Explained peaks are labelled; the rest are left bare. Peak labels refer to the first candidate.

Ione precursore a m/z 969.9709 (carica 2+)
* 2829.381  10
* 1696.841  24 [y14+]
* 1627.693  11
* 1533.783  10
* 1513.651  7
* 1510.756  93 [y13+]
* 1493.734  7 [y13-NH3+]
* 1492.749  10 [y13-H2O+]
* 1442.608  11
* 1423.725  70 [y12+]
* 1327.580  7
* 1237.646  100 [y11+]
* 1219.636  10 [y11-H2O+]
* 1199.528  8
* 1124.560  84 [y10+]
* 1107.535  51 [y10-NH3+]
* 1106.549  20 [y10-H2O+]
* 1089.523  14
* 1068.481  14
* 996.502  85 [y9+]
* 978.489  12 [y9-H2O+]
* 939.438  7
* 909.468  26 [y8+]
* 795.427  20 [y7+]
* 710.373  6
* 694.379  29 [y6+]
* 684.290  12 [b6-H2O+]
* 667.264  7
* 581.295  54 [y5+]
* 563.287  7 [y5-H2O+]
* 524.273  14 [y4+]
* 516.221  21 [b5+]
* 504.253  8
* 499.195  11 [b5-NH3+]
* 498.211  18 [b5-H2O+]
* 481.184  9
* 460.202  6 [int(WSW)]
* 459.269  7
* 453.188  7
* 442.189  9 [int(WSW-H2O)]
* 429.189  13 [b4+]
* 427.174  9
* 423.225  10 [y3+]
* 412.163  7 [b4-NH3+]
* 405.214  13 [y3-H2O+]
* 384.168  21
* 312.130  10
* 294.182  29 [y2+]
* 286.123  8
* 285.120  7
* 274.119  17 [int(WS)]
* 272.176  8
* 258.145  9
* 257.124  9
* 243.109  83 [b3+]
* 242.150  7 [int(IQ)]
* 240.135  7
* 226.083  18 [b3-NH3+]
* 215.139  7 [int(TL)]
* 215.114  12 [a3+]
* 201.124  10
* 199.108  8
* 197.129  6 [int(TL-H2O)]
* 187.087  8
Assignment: NGAWSWIQSNTLGTEFK
ID confidence: 0.99
Not ruled out: none close
Calculated mass: 1937.9272 Da
Mass error: +0.0 ppm
Backbone bonds with an ion: 13 of 16
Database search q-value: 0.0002
Protein: UBA domain-containing protein RUP1 (RUP1, Q12242)
Protein's organism: Saccharomyces cerevisiae
Order not shown by the fragments: N1-A3, F16-K17

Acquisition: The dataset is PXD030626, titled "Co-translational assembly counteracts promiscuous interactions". The sample derives from Saccharomyces cerevisiae. The sample: material: affinity pull-down eluate. The protein sample was treated with trypsin for digestion. The data come from Orbitrap Fusion Lumos. Fragments with a clear isotope pattern were recalculated as singly charged ions.